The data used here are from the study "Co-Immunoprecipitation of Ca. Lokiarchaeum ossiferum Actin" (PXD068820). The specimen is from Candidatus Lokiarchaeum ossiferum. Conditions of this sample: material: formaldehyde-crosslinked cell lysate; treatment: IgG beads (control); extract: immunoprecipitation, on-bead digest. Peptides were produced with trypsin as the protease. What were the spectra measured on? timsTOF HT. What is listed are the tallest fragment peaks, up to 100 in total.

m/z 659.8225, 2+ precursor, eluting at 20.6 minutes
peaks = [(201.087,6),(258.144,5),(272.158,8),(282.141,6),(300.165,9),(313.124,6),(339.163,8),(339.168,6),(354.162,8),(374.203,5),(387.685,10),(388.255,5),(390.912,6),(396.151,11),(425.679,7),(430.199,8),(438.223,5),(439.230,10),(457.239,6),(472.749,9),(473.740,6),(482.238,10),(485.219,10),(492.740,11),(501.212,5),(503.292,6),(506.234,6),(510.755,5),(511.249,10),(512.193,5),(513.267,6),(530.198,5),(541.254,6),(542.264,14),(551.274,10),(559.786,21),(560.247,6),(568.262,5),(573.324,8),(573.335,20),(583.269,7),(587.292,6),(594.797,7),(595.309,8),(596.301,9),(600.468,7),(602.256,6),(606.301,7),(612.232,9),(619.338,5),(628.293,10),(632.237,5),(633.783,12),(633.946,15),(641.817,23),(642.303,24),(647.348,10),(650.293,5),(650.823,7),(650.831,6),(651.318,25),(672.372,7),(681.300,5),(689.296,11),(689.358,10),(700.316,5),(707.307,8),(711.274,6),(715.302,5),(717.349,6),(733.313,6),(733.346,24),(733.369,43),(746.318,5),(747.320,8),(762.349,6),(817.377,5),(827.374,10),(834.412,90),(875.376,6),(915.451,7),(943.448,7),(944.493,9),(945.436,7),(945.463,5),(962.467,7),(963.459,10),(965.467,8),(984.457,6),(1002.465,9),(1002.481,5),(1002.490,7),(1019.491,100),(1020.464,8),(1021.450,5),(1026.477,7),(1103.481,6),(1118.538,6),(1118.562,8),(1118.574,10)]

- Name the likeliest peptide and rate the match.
  EAVGQTC[Carbamidomethyl]ANIQK - 0.99

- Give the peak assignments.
  b(2) (201.087) | y(2)-NH3 (258.144) | a(3) (272.158) | b(3)-H2O (282.141) | b(4)-H2O (339.168) | y(3) (388.255) | y(10)-NH3^2+ (551.274) | y(10)^2+ (559.786) | b(6)-H2O (568.262) | y(5) (573.335) | y(11)^2+ (595.309) | precursor-H2O^2+ (650.823) | precursor-NH3^2+ (651.318) | y(6) (733.369) | b(7) (746.318) | y(7)-NH3 (817.377) | y(7) (834.412) | y(8)-NH3 (945.436) | y(8) (962.467) | y(9)-NH3 (1002.465) | y(9) (1019.491) | b(10)-H2O (1026.477) | y(10) (1118.562)